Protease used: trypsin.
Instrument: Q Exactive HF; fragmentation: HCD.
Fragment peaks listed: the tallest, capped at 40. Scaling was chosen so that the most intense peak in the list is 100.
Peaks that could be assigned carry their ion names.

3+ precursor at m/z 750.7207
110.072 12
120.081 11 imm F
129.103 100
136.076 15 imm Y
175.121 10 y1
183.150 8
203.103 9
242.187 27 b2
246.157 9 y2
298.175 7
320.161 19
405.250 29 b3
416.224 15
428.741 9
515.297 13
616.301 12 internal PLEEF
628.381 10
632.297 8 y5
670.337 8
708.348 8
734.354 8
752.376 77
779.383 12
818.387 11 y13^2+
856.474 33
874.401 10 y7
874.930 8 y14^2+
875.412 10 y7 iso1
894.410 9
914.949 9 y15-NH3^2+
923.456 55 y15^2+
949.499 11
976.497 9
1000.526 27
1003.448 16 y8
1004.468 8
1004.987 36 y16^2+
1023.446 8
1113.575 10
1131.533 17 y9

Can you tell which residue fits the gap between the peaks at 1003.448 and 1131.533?
Between the peaks lies a gap of 128.085, matching lysine (K), for which the residue mass is 128.095.

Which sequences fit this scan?
LKYPLEEFVKENQQEEAR
How sure: 99%
Not ruled out: none found
Another precursor seems to contribute: TGTYRQLFHPEQLITGKEDAANNYAR [z=4] - 708.348 [y6] | 779.383 [y7] | 894.410 [y8] | 1023.446 [y9]